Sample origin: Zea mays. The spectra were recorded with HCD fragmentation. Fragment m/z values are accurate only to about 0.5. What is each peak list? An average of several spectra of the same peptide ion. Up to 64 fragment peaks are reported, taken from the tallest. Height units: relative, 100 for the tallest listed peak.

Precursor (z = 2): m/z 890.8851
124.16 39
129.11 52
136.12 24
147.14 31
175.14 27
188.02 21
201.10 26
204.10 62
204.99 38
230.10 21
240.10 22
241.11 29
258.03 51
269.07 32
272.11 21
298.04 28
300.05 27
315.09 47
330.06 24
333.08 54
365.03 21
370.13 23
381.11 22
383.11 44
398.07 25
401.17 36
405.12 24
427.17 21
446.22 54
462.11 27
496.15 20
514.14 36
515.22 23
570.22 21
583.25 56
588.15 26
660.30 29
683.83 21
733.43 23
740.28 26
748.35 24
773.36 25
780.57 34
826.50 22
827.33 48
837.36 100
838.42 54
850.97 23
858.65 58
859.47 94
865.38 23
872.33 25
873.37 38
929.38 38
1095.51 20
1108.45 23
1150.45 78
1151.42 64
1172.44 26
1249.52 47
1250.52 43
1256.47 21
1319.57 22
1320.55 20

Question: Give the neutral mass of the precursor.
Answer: Mass (neutral) 1779.756 Da, computed as (m/z − 1.00728) × 2.

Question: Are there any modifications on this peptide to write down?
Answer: Yes. Present: oxidation on M2 and oxidation on M9.

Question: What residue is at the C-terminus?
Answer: Lysine (K).

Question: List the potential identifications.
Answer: GM[+15.9949]QEFDQAM[+15.9949]QHLEGK
Match confidence: 99%

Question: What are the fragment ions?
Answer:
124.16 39 unknown
129.11 52 y1-H2O
136.12 24 unknown
147.14 31 y1
175.14 27 unknown
188.02 21 b2-NH3
201.10 26 unknown
204.10 62 y2
204.99 38 unknown
230.10 21 unknown
240.10 22 unknown
241.11 29 unknown
258.03 51 unknown
269.07 32 unknown
272.11 21 unknown
298.04 28 unknown
300.05 27 unknown
315.09 47 b3-H2O
330.06 24 unknown
333.08 54 y3 or b3
365.03 21 unknown
370.13 23 unknown
381.11 22 unknown
383.11 44 unknown
398.07 25 unknown
401.17 36 unknown
405.12 24 unknown
427.17 21 unknown
446.22 54 y4
462.11 27 b4
496.15 20 unknown
514.14 36 unknown
515.22 23 unknown
570.22 21 unknown
583.25 56 y5
588.15 26 unknown
660.30 29 y11 2+
683.83 21 unknown
733.43 23 unknown
740.28 26 unknown
748.35 24 unknown
773.36 25 unknown
780.57 34 unknown
826.50 22 unknown
827.33 48 unknown
837.36 100 unknown
838.42 54 unknown
850.97 23 unknown
858.65 58 unknown
859.47 94 unknown
865.38 23 unknown
872.33 25 unknown
873.37 38 unknown
929.38 38 y8
1095.51 20 unknown
1108.45 23 unknown
1150.45 78 unknown
1151.42 64 unknown
1172.44 26 y10
1249.52 47 unknown
1250.52 43 unknown
1256.47 21 unknown
1319.57 22 y11
1320.55 20 y11 isotope